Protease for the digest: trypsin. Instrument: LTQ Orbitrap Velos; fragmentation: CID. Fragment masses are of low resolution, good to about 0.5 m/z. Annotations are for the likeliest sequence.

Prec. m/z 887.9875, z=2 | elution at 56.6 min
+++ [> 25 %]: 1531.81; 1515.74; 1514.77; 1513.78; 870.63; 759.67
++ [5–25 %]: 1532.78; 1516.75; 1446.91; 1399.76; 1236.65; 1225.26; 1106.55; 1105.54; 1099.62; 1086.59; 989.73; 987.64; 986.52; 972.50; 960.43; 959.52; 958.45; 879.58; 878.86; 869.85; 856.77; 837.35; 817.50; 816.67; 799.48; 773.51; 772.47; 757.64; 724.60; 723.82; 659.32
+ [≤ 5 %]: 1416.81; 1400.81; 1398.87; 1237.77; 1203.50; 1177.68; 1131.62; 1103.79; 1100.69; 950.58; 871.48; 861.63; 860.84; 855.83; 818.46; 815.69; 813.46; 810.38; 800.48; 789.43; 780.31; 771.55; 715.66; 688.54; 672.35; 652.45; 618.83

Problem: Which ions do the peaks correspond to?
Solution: 672.35 [y_6], 986.52 [y_9 +SNL], 1099.62 [y_10 +I], 1236.65 [y_11 +H], 618.83 [y_11++], 1446.91 [y_13 +PI], 723.82 [y_13++], 759.67 [y_14++ +A], 789.43 [b_7], 1416.81 [b_13], 1531.81 [b_14 +D], 659.32 [b_6-NH3], 771.55 [b_7-H2O], 772.47 [b_7-NH3], 972.50 [b_9-H2O], 1086.59 [b_10-NH3], 1398.87 [b_13-H2O], 1399.76 [b_13-NH3], 1513.78 [b_14-H2O], 1514.77 [b_14-NH3], 878.86 [parent-H2O++], 773.51 [b_7-NH3 isotope], 987.64 [y_9 isotope], 1100.69 [y_10 isotope], 1237.77 [y_11 isotope], 1400.81 [b_13-NH3 isotope], 1515.74 [b_14-NH3 isotope], 1532.78 [b_14 isotope]

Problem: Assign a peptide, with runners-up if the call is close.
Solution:
#1 QEAPIHISNLSLIDPK, firm, 99%